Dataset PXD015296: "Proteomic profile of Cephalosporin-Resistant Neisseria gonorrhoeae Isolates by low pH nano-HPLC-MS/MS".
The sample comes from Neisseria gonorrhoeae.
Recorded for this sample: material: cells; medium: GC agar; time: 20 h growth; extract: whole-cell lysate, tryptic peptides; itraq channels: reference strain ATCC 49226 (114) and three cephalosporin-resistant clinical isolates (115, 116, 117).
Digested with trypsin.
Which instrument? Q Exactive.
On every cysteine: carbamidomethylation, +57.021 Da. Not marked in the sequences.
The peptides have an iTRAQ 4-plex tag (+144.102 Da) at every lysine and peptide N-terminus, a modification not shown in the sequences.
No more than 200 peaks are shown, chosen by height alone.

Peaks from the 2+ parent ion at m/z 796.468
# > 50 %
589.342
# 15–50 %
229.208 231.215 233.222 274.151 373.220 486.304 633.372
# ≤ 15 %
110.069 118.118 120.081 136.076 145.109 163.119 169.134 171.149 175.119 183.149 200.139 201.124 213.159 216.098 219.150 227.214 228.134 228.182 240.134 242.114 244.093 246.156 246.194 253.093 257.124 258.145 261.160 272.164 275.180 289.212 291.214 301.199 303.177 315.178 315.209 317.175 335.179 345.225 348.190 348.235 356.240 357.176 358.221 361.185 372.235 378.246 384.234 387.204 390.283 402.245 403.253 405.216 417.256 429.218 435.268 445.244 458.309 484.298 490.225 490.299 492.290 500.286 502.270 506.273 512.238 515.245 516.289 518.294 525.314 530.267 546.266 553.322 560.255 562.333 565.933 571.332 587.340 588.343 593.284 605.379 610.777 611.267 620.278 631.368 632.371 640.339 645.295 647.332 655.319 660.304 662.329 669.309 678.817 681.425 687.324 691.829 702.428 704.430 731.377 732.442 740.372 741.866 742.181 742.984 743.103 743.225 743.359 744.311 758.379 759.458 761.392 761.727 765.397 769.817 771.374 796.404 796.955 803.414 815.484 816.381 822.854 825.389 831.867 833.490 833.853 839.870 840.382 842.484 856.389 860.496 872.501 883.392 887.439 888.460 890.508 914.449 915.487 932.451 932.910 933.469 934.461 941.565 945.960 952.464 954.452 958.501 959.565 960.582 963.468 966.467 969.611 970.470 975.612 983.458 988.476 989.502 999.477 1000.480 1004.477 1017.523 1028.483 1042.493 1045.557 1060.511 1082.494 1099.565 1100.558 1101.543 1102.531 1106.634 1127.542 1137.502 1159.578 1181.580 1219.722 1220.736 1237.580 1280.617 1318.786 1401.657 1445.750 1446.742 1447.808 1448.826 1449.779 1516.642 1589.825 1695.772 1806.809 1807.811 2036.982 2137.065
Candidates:
1. EVIFVTGIPGSGK: 99%
Molecular formula: C68[13C]6H122N16[15N]2O20
Calculated monoisotopic mass: 1590.9225 Da
Intensity explained: 59%
Cleavages seen: 12 of 12
Observed mass: 1590.921 Da
Residues the ladder does not order: none
Fragment annotation:
120.081  imm. F
145.109  intact tag
201.124  int(VT)
213.159  int(VI)
240.134  int(VTG-H2O)
242.114  int(PGS)
246.156  a1
258.145  int(VTG)
261.160  int(IF)
274.151  b1
291.214  y1
345.225  a2
348.190  int(FVT)
348.235  y2
373.220  b2
405.216  int(FVTG)
417.256  y3-H2O
435.268  y3
458.309  a3
486.304  b3
492.290  y4
571.332  y5-H2O
589.342  y5
605.379  a4
633.372  b4
702.428  y6
732.442  b5
815.484  b6-H2O
833.490  b6
842.484  y8-H2O
860.496  y8
872.501  b7-H2O
890.508  b7
959.565  y9
1106.634  y10
1219.722  y11
1220.736  y11 isotope
1318.786  y12